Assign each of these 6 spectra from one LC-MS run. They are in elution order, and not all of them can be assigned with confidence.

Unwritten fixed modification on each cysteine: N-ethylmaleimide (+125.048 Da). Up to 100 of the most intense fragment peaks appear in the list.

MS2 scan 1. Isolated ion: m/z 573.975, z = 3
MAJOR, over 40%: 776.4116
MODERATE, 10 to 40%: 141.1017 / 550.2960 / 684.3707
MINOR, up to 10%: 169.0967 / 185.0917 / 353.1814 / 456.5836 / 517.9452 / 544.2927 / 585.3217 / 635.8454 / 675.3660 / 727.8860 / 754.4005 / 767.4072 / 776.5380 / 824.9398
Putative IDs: {"APPSPTPTRAPTAATGAR": "fairly confident, 90%"}
Modifications: none; Residues the ladder does not order: P7-R18
Ion assignments:
776.4116	y16++
550.2960	y17+++
684.3707	y14++
141.1017	a2+
727.8860	y15++
169.0967	b2+
767.4072	y16-H2O++
585.3217	y12++
517.9452	y16+++
353.1814	b4+
824.9398	y17++
185.0917	int(PS)
675.3660	y14-H2O++
635.8454	y13++

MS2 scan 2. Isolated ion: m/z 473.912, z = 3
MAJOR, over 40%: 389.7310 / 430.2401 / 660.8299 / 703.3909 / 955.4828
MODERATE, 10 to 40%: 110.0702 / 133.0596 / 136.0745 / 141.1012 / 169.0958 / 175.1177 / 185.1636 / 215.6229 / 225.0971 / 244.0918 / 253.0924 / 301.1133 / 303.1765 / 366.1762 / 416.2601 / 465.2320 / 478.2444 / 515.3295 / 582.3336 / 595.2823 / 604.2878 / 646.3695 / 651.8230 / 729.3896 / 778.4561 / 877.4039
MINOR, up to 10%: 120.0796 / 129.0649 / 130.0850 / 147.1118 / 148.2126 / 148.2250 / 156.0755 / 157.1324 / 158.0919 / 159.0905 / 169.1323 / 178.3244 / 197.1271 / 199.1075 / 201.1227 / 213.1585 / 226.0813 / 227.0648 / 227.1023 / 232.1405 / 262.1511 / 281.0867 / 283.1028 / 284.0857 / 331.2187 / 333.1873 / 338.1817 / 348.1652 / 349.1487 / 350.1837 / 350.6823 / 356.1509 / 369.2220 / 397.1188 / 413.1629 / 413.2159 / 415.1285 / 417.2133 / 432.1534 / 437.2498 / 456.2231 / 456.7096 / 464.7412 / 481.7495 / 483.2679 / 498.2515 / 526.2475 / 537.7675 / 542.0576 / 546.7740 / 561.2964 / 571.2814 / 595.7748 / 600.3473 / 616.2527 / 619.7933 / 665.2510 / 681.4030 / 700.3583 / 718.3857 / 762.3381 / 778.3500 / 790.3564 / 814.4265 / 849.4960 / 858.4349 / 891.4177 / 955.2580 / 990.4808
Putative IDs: {"VLDHPEEGLPASR": "confident, 99%"}
Modifications: none; Residues the ladder does not order: none
Ion assignments:
955.4828	y9+
430.2401	y4+
660.8299	y12++
215.6229	y4++
877.4039	b8+
185.1636	a2+
225.0971	int(DH-CO)
604.2878	y11++
582.3336	y6-H2O+
366.1762	int(LDH)
478.2444	y9++
595.2823	y11-H2O++
651.8230	y12-H2O++
253.0924	int(DH)
175.1177	y1+
169.0958	int(PA)
729.3896	y7+
110.0702	imm(H)
141.1012	int(PA-CO)
333.1873	y3+
546.7740	y10++
600.3473	y6+
858.4349	y8+
213.1585	b2+
990.4808	b9+
158.0919	y1-NH3+
537.7675	y10-H2O++
262.1511	y2+
227.1023	int(PE)
595.7748	y11-NH3++
526.2475	int(PEEGL)
413.2159	y4-NH3+
413.1629	int(PEEG)
199.1075	int(PE-CO)

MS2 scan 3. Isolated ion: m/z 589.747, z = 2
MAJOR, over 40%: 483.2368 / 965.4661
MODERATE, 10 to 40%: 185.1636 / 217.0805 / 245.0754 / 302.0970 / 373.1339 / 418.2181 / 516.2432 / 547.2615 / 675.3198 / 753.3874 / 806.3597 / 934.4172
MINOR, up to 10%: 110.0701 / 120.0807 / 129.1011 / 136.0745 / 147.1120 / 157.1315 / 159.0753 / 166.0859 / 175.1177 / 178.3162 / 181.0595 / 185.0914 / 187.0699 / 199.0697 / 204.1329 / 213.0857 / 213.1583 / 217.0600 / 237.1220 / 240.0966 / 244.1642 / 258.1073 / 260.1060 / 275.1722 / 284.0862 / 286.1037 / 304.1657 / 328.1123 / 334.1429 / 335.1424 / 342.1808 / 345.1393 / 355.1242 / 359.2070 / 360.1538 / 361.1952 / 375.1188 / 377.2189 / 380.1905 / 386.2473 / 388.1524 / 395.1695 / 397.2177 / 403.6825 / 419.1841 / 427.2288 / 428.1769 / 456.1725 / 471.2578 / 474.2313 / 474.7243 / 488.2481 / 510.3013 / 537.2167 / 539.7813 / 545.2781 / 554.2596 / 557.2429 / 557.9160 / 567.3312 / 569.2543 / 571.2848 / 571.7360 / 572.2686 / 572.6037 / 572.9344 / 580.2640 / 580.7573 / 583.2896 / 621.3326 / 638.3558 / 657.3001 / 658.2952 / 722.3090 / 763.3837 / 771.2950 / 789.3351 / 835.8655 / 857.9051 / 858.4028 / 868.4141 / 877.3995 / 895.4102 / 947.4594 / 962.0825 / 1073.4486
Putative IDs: {"DEGAMQEGWR": "confident, 99%"}
Modifications: none; Residues the ladder does not order: D1-E2
Ion assignments:
934.4172	y8+
806.3597	y6+
675.3198	y5+
302.0970	b3+
217.0805	a2+
245.0754	b2+
418.2181	y3+
547.2615	y4+
373.1339	b4+
877.3995	y7+
175.1177	y1+
658.2952	y5-NH3+
345.1393	a4+
403.6825	y6++
395.1695	y6-NH3++
284.0862	b3-H2O+
260.1060	int(GAM)
789.3351	y6-NH3+
361.1952	y2+
355.1242	b4-H2O+
657.3001	y5-H2O+
240.0966	int(EGA-H2O)
258.1073	int(EGA)

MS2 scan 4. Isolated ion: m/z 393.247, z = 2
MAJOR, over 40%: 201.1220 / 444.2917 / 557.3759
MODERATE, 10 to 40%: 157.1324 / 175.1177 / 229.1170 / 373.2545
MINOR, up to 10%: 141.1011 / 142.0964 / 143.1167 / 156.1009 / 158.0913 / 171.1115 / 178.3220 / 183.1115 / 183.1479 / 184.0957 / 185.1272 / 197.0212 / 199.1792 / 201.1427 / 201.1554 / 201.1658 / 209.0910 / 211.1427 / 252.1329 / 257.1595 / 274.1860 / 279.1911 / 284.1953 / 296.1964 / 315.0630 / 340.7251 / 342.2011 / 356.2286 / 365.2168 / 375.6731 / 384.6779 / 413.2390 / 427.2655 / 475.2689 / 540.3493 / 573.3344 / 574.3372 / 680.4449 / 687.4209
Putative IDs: {"DLLAVVR": "confident, 99%"}
Modifications: none; Residues the ladder does not order: D1-L2
Ion assignments:
201.1220	a2+
557.3759	y5+
444.2917	y4+
229.1170	b2+
373.2545	y3+
175.1177	y1+
157.1324	int(LA-CO)
257.1595	y2-NH3+
274.1860	y2+
342.2011	b3+
185.1272	int(LA)
284.1953	int(LAV)
279.1911	y5++
540.3493	y5-NH3+
356.2286	y3-NH3+
158.0913	y1-NH3+
427.2655	y4-NH3+
171.1115	int(AV)
413.2390	b4+
143.1167	int(AV-CO)

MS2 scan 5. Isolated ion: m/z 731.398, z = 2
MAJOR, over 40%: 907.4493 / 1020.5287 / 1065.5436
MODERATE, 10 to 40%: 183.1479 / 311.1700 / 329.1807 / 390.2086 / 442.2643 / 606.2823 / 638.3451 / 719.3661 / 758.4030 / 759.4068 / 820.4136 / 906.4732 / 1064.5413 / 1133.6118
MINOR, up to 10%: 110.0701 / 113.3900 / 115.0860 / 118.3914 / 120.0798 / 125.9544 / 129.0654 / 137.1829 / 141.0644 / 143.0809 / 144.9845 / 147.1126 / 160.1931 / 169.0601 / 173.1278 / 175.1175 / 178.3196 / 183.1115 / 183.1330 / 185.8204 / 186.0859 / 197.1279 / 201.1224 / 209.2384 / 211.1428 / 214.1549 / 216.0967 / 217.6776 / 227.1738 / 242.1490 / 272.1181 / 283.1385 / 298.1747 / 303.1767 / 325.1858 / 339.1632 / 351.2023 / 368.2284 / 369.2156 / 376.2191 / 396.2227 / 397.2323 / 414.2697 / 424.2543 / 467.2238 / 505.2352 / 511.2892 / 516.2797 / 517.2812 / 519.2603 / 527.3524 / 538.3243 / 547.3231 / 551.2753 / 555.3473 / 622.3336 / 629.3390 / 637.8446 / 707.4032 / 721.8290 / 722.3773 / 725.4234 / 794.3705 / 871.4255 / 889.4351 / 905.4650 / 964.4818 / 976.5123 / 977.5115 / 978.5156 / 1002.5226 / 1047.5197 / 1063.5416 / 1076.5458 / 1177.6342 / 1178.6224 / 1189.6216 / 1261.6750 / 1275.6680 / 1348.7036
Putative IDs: {"ISQLLSTITDSQR": "confident, 99%"}
Modifications: none; Residues the ladder does not order: none
Ion assignments:
907.4493	y8+
1020.5287	y9+
1133.6118	y10+
820.4136	y7+
329.1807	b3+
442.2643	b4+
606.2823	y5+
311.1700	b3-H2O+
719.3661	y6+
390.2086	y3+
622.3336	y11-H2O++
555.3473	b5+
216.0967	int(SQ)
505.2352	y4+
414.2697	a4+
889.4351	y8-H2O+
1348.7036	y12+
424.2543	b4-H2O+
527.3524	a5+
1261.6750	y11+
201.1224	b2+
242.1490	int(QL)
175.1175	y1+
1002.5226	y9-H2O+
303.1767	y2+
183.1115	b2-H2O+
173.1278	a2+
538.3243	b5-NH3+
725.4234	b7-H2O+
227.1738	int(LL)
214.1549	int(QL-CO)
Likely co-fragmented peptide: ANPISAFPDAVSAAK/2 at m/z 729.88, with y1+ 147.1126, b2+ 186.0859, b3+ 283.1385, y4+ 376.2191, b4+ 396.2227, y8+ 758.4030, y9+ 905.4650, y10+ 976.5123, y11+ 1063.5416

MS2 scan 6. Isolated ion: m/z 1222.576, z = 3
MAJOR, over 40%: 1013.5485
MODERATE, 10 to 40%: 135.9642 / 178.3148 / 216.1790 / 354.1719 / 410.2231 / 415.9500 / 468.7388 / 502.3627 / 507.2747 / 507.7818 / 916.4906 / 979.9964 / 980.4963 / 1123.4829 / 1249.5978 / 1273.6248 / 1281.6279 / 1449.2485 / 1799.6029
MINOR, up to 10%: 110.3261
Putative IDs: {"FYAPPNMPGMPPM[Oxidation]PYPPQQFGQYPPPPPGAAGPR": "doubtful, 20%", "FYAPPNM[Oxidation]PGMPPMPYPPQQFGQYPPPPPGAAGPR": "doubtful, 20%", "FYAPPNMPGM[Oxidation]PPMPYPPQQFGQYPPPPPGAAGPR": "doubtful, 15%", "something unlisted": "tentative, 45%"}
Localization is not certain.
Ion assignments, taking the likeliest candidate:
1013.5485	y11+
980.4963	y19++ iso1
979.9964	y19++
507.2747	y11++
916.4906	y10+
410.2231	y9++
354.1719	int(PQQ)

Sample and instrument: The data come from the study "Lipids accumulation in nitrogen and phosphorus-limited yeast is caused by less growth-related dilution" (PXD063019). Species listed for the study: Yarrowia lipolytica and Rhodotorula toruloides. The sample: strain: IFO0880; material: cells; method: label-free data-dependent acquisition, Orbitrap Fusion Lumos. Enzyme: trypsin. Dissociation method: HCD.